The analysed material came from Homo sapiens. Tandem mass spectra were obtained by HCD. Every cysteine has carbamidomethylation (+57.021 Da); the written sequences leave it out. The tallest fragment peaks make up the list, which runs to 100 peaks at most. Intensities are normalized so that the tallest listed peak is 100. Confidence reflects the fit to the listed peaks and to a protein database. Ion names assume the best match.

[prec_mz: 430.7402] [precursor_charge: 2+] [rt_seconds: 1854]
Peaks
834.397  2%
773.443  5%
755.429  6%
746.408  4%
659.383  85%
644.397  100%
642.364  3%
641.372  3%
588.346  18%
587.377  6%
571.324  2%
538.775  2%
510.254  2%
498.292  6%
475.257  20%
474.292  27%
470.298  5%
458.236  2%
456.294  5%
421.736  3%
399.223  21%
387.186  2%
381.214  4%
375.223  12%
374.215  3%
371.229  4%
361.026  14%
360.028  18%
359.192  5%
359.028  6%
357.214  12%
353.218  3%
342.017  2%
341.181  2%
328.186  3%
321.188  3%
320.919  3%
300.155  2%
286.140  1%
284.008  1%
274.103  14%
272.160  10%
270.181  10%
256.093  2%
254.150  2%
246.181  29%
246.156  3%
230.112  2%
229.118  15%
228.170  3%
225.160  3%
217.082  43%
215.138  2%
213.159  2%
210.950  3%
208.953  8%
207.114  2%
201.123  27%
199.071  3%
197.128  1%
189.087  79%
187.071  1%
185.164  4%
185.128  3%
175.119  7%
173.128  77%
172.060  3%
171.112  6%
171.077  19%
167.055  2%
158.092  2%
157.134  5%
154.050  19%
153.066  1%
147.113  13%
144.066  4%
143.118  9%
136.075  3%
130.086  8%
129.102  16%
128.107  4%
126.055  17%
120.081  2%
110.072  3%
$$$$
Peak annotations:
129.102,y(1)-H2O
130.086,y(1)-NH3
147.113,y(1)
189.087,a(2)
199.071,b(2)-H2O
217.082,b(2)
228.170,y(2)-H2O
246.181,y(2)
256.093,b(3)-H2O
270.181,int. GIV
274.103,b(3)
300.155,int. EGI
328.186,int. VEV
357.214,y(3)-H2O
359.192,a(4)
375.223,y(3)
387.186,b(4)
399.223,int. EGIV
421.736,p-H2O++
474.292,y(4)
587.377,y(5)
644.397,y(6)
755.429,y(7)-H2O
773.443,y(7)
Candidate peptides:
- SEGIVEVK (99%)
Formula: C37H65N9O14
Backbone bonds with an ion: 7 of 7
Source protein: Complement factor I (CFI, P05156)
Taxon: Homo sapiens